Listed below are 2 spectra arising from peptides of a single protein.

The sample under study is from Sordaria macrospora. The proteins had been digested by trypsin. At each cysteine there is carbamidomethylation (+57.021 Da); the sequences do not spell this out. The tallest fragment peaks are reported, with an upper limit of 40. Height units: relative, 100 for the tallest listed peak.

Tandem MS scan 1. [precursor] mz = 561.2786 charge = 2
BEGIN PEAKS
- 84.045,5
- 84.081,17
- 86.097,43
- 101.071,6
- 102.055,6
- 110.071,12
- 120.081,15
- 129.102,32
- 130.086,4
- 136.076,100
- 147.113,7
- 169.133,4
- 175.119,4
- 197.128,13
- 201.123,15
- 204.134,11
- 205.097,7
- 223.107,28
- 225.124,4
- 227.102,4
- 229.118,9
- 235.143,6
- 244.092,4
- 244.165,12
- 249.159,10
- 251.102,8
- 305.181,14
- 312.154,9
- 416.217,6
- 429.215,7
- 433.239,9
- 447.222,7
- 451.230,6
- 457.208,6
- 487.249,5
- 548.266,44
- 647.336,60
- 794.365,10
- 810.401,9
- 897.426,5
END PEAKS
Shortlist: {"DLVYGYYTK": "probable"}
Peak assignments: 84.08: imm K-NH3 | 86.10: imm L/I | 129.10: y1-H2O | 130.09: y1-NH3 | 136.08: imm Y | 147.11: y1 | 201.12: a2 | 229.12: b2 | 447.22: y7 2+ | 548.27: b5 | 794.37: y6

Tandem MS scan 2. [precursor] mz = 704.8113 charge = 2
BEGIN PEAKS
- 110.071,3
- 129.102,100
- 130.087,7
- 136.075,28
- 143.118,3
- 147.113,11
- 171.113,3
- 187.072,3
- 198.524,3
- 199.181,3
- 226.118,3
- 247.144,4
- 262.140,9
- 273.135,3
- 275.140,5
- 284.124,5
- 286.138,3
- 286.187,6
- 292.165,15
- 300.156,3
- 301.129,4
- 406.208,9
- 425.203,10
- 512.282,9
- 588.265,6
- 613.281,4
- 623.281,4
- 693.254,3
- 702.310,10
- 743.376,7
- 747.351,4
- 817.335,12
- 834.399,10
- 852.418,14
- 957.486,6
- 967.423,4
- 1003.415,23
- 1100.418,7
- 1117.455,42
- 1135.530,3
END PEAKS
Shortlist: {"YKNWDNYYDK": "confident"}
Peak assignments: 129.10: y1-H2O | 130.09: y1-NH3 | 136.08: imm Y | 147.11: y1 | 262.14: y2 | 273.14: int. NW-CO | 275.14: b2-NH3 | 292.17: b2 | 301.13: int. NW | 406.21: b3 | 425.20: y3 | 588.27: y4 | 623.28: y9 2+ | 702.31: y5 | 817.34: y6 | 1003.42: y7 | 1117.46: y8

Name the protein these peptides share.
Acetyl-CoA hydrolase (SMACR_09176, A0A8S8ZFY2).

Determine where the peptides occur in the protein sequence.
DLVYGYYTK (128-136), YKNWDNYYDK (340-349).

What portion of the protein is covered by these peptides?
4% of the protein: 19 of 526 residues.